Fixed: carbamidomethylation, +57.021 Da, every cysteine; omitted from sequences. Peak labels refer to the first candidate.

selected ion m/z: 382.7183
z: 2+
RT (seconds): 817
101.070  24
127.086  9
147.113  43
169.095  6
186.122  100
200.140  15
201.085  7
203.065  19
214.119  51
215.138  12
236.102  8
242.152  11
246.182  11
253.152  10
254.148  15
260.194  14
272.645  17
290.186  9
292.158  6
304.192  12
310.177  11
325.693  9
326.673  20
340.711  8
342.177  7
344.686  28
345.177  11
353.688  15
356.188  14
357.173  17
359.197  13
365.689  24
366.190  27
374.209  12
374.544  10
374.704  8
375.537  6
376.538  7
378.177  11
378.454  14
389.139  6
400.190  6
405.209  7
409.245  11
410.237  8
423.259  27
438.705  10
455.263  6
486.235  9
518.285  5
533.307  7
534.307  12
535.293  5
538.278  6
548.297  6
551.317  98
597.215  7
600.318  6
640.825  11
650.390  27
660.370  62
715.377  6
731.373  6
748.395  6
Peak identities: y1 (147.113); y2 (310.177); y3 (423.259); y5 (551.317); b2 (214.119); b4 (342.177); b5 (455.263); b6-H2O (600.318); a2 (186.122); precursor-NH3^2+ (374.209); int IAG (242.152)
Best match: (+43.01)-GIAGLYK
Assignment confidence: fair
Precursor neutral mass: 763.422 Da

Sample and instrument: The sample originates from Homo sapiens. Recorded for this sample: strain: HepaRG; material: differentiated HepaRG cells; genotype: vector control. Protease for the digest: trypsin. Measured on 6550 iFunnel Q-TOF LC/MS.